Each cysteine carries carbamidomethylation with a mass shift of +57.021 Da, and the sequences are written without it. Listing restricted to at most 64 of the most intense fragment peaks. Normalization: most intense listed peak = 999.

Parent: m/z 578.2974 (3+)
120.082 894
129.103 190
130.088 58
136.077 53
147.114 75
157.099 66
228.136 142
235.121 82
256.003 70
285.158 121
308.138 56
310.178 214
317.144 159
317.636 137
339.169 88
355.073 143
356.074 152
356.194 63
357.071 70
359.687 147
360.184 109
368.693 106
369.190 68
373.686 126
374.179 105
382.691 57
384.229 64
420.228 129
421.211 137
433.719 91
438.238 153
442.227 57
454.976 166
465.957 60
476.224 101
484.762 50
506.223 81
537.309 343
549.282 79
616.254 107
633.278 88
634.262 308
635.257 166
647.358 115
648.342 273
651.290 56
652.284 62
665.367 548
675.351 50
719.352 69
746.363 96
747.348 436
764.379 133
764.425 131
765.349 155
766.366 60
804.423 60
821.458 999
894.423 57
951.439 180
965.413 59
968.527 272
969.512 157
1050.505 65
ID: QSPHSNLFGVQVQYK via the M+1 peak
Match confidence: highly likely, 90%
Modifications: none
Molecular formula: C78H118N22O23
Monoisotopic mass: 1730.8740 Da
Bonds covered: 8 of 14
Protein match: Origin recognition complex subunit 4 (ORC4, O43929)
Protein's organism: Homo sapiens
Residues the ladder does not order: Q1-N6, G9-V10
What each peak is:
120.082 894 immonium F
129.103 190 y1-H2O
130.088 58 y1-NH3
136.077 53 immonium Y
147.114 75 y1
157.099 66 internal-GV
228.136 142 internal-NL
235.121 82 internal-PH
256.003 70 unknown
285.158 121 a3
308.138 56 unknown
310.178 214 y2
317.144 159 b6-H2O²⁺
317.636 137 b6-NH3²⁺
339.169 88 unknown
355.073 143 unknown
356.074 152 unknown
356.194 63 internal-QVQ
357.071 70 unknown
359.687 147 unknown
360.184 109 unknown
368.693 106 unknown
369.190 68 unknown
373.686 126 b7-H2O²⁺
374.179 105 b7-NH3²⁺
382.691 57 b7²⁺
384.229 64 internal-GVQV
420.228 129 y3-H2O
421.211 137 y3-NH3
433.719 91 unknown
438.238 153 y3
442.227 57 unknown
454.976 166 unknown
465.957 60 unknown
476.224 101 b9-NH3²⁺
484.762 50 unknown
506.223 81 unknown
537.309 343 y4
549.282 79 internal-PHSNL
616.254 107 unknown
633.278 88 b6-H2O
634.262 308 b6-NH3
635.257 166 unknown
647.358 115 unknown
648.342 273 y5-NH3
651.290 56 b6
652.284 62 unknown
665.367 548 y5
675.351 50 unknown
719.352 69 unknown
746.363 96 b7-H2O
747.348 436 b7-NH3
764.379 133 b7
764.425 131 unknown
765.349 155 unknown
766.366 60 unknown
804.423 60 y7-NH3
821.458 999 y7
894.423 57 b8-NH3
951.439 180 b9-NH3
965.413 59 unknown
968.527 272 y8
969.512 157 unknown
1050.505 65 b10-NH3

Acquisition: Species sampled: Homo sapiens. Proteins were digested with trypsin. Fragmentation type: HCD.